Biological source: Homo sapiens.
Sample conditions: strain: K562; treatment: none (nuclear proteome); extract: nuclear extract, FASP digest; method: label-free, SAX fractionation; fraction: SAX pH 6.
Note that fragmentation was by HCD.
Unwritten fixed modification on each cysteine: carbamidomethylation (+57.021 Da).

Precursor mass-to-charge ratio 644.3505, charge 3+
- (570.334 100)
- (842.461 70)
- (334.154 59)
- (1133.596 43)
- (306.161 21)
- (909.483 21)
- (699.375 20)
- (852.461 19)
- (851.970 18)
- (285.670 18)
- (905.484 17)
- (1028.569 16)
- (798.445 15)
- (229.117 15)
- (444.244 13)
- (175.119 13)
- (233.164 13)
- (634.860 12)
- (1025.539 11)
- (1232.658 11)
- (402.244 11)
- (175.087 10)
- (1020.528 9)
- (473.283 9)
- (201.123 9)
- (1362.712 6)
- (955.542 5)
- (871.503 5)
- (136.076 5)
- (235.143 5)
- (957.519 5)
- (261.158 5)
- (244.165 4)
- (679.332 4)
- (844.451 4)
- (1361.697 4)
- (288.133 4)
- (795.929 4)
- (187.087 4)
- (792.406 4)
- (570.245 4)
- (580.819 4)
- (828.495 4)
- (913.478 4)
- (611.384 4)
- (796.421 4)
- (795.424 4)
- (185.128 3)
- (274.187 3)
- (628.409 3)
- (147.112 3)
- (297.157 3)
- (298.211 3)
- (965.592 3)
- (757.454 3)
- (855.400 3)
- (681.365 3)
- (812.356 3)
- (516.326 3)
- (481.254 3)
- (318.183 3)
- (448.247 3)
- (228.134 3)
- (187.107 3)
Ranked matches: {"IDILRPYFDVEPAQVR": "99%"}
PTMs: none
Elemental formula: C89H139N23O25
Error: -0.8 ppm
Bonds covered: 13 of 15
Protein match: Protein YIPF3 (YIPF3, Q9GZM5)
Species: Homo sapiens
Precursor neutral mass: 1930.030 Da
Order not shown by the fragments: L4-R5, P6-Y7
Peak labels:
136.076 → immonium Y
175.119 → y1
201.123 → a2
228.134 → int QV
229.117 → b2
274.187 → y2
285.670 → y5^2
297.157 → int PAQ
402.244 → y3
473.283 → y4
570.334 → y5
611.384 → b5
681.365 → b11^2
699.375 → y6
795.424 → y13^2
795.929 → y13^2+i
798.445 → y7
851.970 → y14^2
871.503 → b7
909.483 → y15^2
913.478 → y8
1133.596 → b9
1232.658 → b10
1361.697 → b11
1362.712 → b11+i